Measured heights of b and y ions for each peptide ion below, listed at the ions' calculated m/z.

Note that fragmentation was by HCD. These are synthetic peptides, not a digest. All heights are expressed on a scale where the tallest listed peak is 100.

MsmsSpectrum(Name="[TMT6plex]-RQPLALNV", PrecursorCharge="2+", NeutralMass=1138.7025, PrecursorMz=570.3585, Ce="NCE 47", mz=[118.086, 232.129, 362.737, 386.271, 398.256, 454.798, 511.819, 514.330, 611.383, 626.387, 724.467, 795.504, 908.588], relInt=[8, 19, 100, 57, 89, 19, 8, 15, 9, 4, 36, 40, 6], ann=["y1+", "y2+", "b4++", "b1+", "b5++", "b6++", "b7++", "b2+", "b3+", "y6+", "b4+", "b5+", "b6+"])

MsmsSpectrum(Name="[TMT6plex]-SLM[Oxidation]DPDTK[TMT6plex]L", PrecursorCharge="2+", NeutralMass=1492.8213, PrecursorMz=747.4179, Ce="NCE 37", mz=[317.202, 430.286, 489.360, 577.322, 590.407, 681.871, 692.349, 705.434, 802.487, 904.428, 917.514], relInt=[26, 19, 13, 3, 54, 4, 26, 3, 100, 7, 8], ann=["b1+", "b2+", "y2+", "b3+", "y3+", "b8++", "b4+", "y4+", "y5+", "b6+", "y6+"])

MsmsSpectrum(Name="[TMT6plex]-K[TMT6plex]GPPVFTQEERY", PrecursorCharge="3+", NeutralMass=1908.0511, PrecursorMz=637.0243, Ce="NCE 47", mz=[182.081, 294.218, 322.728, 338.182, 371.255, 419.781, 467.225, 469.315, 542.850, 587.428, 593.373, 596.267, 644.450, 657.403, 724.326, 741.502, 825.374, 937.624, 972.442, 1071.510, 1084.692, 1168.563, 1265.616, 1322.638], relInt=[10, 29, 100, 28, 53, 4, 24, 43, 14, 16, 5, 4, 9, 2, 4, 2, 5, 2, 6, 2, 1, 6, 2, 4], ann=["y1+", "b1++", "b2++", "y2+", "b3++", "b4++", "y3+", "b5++", "b6++", "b1+", "b7++", "y4+", "b2+", "b8++", "y5+", "b3+", "y6+", "b5+", "y7+", "y8+", "b6+", "y9+", "y10+", "y11+"])